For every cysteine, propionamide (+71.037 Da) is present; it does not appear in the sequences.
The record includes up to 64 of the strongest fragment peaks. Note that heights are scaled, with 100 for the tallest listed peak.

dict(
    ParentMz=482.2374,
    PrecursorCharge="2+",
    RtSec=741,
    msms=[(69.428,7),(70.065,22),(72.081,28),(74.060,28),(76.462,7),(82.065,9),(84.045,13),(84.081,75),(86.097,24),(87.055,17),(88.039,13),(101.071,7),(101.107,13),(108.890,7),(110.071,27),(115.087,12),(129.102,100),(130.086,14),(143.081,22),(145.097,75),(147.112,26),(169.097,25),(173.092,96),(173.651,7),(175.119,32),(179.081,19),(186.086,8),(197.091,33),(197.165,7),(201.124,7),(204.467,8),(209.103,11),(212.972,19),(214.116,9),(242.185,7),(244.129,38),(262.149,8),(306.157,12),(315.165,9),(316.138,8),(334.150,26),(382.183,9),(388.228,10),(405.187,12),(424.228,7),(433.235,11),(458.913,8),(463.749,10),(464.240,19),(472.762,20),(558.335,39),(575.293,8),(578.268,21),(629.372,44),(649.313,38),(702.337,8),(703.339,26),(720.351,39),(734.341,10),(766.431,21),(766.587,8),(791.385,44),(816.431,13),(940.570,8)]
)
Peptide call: TAAAANAMSR - 99%
Mods: none
Share of listed intensity explained: 34%
Backbone bonds with an ion: 6 of 9
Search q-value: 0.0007
Taxon: Bos taurus
Peak annotations: 175.119 -> y1+ +R, 262.149 -> y2+ +S, 578.268 -> y5+ +NAM, 649.313 -> y6+ +A, 720.351 -> y7+ +A, 791.385 -> y8+ +A, 173.092 -> b2+ +TA, 244.129 -> b3+ +A, 315.165 -> b4+ +A, 702.337 -> b8+, 74.060 -> a1+, 145.097 -> a2+, 214.116 -> internal AAA, 87.055 -> N immonium

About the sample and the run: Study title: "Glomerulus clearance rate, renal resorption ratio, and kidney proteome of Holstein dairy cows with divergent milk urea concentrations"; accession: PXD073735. The sample derives from Bos taurus. Conditions of this sample: strain: German Holstein; material: kidney cortex and medulla; medium: total mixed ration, 15% crude protein. Digestion of the proteins employed trypsin. Data acquired on Q Exactive HF.